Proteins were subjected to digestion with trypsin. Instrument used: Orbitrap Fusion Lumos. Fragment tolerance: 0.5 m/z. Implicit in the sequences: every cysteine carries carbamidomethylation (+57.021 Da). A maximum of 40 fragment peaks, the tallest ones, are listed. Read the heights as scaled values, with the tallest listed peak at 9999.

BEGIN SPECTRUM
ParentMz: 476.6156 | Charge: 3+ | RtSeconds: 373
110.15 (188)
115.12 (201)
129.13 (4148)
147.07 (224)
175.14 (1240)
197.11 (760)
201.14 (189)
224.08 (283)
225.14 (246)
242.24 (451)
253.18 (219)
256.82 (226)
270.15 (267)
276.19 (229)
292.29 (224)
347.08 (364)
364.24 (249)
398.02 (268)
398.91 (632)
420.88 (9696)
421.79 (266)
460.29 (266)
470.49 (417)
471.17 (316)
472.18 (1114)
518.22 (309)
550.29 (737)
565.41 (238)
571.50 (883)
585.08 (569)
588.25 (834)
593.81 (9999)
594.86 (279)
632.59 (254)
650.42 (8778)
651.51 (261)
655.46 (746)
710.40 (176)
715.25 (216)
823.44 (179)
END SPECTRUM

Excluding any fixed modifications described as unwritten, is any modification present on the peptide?
No, nothing to report.

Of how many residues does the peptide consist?
Residues: 13.

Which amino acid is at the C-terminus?
Residue: arginine (R).

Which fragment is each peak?
175.14 y1, 242.24 b2, 276.19 y2, 364.24 y6²⁺, 420.88 y7²⁺, 472.18 y4, 550.29 y10²⁺, 571.50 y5, 588.25 b6, 593.81 y11²⁺, 650.42 y12²⁺

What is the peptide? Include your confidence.
KLSSGDLRVPVTR (firm)

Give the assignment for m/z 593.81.
At m/z 593.81: y11²⁺, corresponding to the last 11 residues (SSGDLRVPVTR), charge 2+.

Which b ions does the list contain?
b2 and b6.